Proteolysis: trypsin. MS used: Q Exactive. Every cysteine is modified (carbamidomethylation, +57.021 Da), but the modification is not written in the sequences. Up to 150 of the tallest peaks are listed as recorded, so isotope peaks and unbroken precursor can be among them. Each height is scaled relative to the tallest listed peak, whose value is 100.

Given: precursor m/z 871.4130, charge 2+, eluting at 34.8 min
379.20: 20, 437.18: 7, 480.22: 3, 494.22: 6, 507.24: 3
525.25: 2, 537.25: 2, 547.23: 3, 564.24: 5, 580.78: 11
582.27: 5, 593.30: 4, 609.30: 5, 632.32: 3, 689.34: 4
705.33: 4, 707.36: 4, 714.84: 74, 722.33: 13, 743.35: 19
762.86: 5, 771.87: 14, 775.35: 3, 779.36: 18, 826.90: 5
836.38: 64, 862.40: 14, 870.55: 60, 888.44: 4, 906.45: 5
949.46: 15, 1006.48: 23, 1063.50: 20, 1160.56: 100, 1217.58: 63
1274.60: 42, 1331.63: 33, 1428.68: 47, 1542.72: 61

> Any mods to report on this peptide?
No modification to report.

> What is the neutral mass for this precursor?
The m/z less the proton mass (1.00728), all multiplied by 2, is 1740.811 Da.

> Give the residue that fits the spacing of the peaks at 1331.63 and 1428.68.
The match is proline (P): gap 97.05, residue mass 97.05.

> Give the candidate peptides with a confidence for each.
AQGGPGGGPGGLGGPMDFGR - 0.99

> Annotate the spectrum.
507.24 = b7-H2O | 580.78 = y12^2+ | 582.27 = b8 | 609.30 = y13^2+ | 714.84 = y16^2+ | 722.33 = y6 | 743.35 = y17^2+ | 762.86 = y18-H2O^2+ | 771.87 = y18^2+ | 775.35 = b11-H2O | 779.36 = y7 | 826.90 = y19-H2O^2+ | 836.38 = y8 | 862.40 = precursor-H2O^2+ | 888.44 = b12-H2O | 906.45 = b12 | 949.46 = y9 | 1006.48 = y10 | 1063.50 = y11 | 1160.56 = y12 | 1217.58 = y13 | 1274.60 = y14 | 1331.63 = y15 | 1428.68 = y16 | 1542.72 = y18

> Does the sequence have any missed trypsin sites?
None were missed.

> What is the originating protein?
ATP-dependent zinc metalloprotease FTSH 1, chloroplastic (FTSH1, Q39102), residues 227 to 246 (other genes whose proteins hold it: 1).